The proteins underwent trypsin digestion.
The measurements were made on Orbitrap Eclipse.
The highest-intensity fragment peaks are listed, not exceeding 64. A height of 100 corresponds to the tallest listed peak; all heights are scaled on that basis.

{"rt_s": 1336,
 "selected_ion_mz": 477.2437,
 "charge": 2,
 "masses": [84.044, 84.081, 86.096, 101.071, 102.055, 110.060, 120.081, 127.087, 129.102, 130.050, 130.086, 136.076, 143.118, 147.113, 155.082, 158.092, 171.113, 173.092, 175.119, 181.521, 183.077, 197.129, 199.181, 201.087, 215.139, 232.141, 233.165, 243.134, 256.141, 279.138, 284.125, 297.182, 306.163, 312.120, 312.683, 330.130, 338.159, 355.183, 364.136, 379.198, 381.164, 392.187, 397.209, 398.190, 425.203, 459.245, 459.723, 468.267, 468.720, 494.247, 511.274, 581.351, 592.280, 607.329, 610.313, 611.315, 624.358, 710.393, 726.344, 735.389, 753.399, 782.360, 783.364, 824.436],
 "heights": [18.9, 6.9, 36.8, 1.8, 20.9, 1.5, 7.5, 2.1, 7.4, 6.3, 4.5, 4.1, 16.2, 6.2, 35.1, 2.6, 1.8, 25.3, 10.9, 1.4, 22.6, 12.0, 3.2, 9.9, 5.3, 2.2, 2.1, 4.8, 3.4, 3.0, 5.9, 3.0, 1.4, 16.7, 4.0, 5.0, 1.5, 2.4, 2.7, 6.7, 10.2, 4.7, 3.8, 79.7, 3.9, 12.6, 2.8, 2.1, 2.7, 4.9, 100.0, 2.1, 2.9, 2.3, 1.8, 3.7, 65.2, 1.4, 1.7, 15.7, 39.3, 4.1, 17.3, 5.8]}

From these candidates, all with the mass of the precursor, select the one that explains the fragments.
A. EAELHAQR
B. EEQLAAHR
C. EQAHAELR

A = EAELHAQR. Matched b and y ions stand at 9 for A, 2 for B and 2 for C.

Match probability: 99%
Explained peaks: 175.119 (y(1)); 511.274 (y(4)); 256.141 (y(4)^2); 624.358 (y(5)); 312.683 (y(5)^2); 753.399 (y(6)); 824.436 (y(7)); 201.087 (b(2)); 330.130 (b(3)); 158.092 (y(1)-17); 494.247 (y(4)-17); 607.329 (y(5)-17); 735.389 (y(6)-18); 183.077 (b(2)-18); 312.120 (b(3)-18); 425.203 (b(4)-18); 102.055 (a(1)); 173.092 (a(2)); 215.139 (internal EL-28); 243.134 (internal EL); 84.044 (imm E-18); 86.096 (imm L/I); 101.071 (imm Q)